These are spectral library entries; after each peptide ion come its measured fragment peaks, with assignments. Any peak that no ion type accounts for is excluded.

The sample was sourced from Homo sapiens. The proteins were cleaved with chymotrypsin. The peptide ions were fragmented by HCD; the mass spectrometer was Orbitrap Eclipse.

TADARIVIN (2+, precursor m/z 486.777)
133.06,"55" (y1) | 145.10,"76" (a2) | 173.09,"24" (b2)
229.12,"6" (y2-17) | 246.14,"21" (y2) | 288.12,"8" (b3)
314.67,"7" (b6^2+) | 364.21,"4" (b7^2+) | 440.30,"10" (int ARIV)
515.26,"16" (b5) | 600.35,"8" (a6) | 614.40,"5" (y5)
628.34,"33" (b6) | 668.41,"17" (y6-17) | 685.44,"24" (y6)
699.41,"26" (a7) | 727.41,"98" (b7) | 783.44,"35" (y7-17)
800.46,"100" (y7) | 812.50,"34" (a8) | 840.49,"48" (b8)
854.48,"4" (y8-17) | 871.50,"16" (y8)
Confidence: 99%

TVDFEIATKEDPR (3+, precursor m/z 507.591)
120.08,"8" (immonium F) | 173.13,"64" (a2) | 175.12,"8" (y1)
201.12,"10" (b2) | 235.11,"9" (int DF-28) | 255.14,"3" (y2-17)
263.10,"5" (int DF) | 272.17,"100" (y2) | 277.12,"3" (int FE)
316.15,"3" (b3) | 373.17,"3" (int KED) | 392.15,"11" (int DFE)
470.23,"2" (int KEDP) | 474.22,"4" (int TKED) | 505.23,"4" (int DFEI)
644.34,"2" (y5) | 745.38,"5" (y6) | 816.42,"9" (y7)
929.50,"4" (y8)
Confidence: 99%

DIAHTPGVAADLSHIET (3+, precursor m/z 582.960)
120.07,"16" (y1) | 201.12,"43" (a2) | 209.10,"8" (int AH)
225.10,"16" (int SH) | 231.10,"13" (y2-18) | 239.11,"10" (int HT)
251.15,"9" (int HI) | 258.11,"15" (int AAD) | 310.15,"11" (int AHT)
338.18,"28" (int LSH) | 396.21,"14" (b8^2+) | 409.22,"9" (a4)
431.73,"15" (b9^2+) | 437.22,"26" (b4) | 451.27,"8" (int LSHI)
453.21,"29" (int DLSH) | 467.23,"20" (int SHIE) | 499.25,"23" (y4)
510.27,"11" (a5) | 520.25,"9" (b5-18) | 538.26,"89" (b5)
568.28,"7" (y5-18) | 586.28,"31" (y5) | 674.33,"13" (b7-18)
684.34,"9" (b14-18^2+) | 692.34,"92" (b7) | 699.37,"22" (y6)
773.39,"19" (b8-18) | 791.40,"100" (b8) | 796.38,"13" (y7-18)
814.40,"64" (y7) | 844.43,"9" (b9-18) | 862.44,"44" (b9)
885.43,"42" (y8) | 956.47,"25" (y9) | 1048.51,"21" (b11)
1230.61,"8" (b13-18) | 1248.62,"12" (b13)
Confidence: 99%

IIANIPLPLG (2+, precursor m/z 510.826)
183.15,"43" (int IP-28) | 186.09,"9" (int AN) | 189.12,"9" (y2)
199.18,"27" (a2) | 200.14,"4" (int NI-28) | 211.14,"39" (int IP)
227.18,"15" (b2) | 228.13,"3" (int NI) | 286.18,"100" (y3)
298.21,"5" (b3) | 299.17,"20" (int IAN) | 308.20,"2" (int PLP)
324.23,"9" (int IPL) | 325.19,"2" (int NIP) | 384.26,"11" (a4)
395.23,"4" (b4-17) | 396.22,"7" (int ANIP) | 399.26,"3" (y4)
412.26,"48" (b4) | 421.28,"3" (int IPLP) | 438.27,"2" (int NIPL)
496.31,"10" (y5) | 497.34,"13" (a5) | 508.32,"9" (b5-17)
525.34,"47" (b5) | 594.40,"5" (a6) | 605.37,"9" (b6-17)
622.39,"29" (b6) | 707.48,"4" (a7) | 718.45,"4" (b7-17)
735.47,"33" (b7)
Confidence: 99%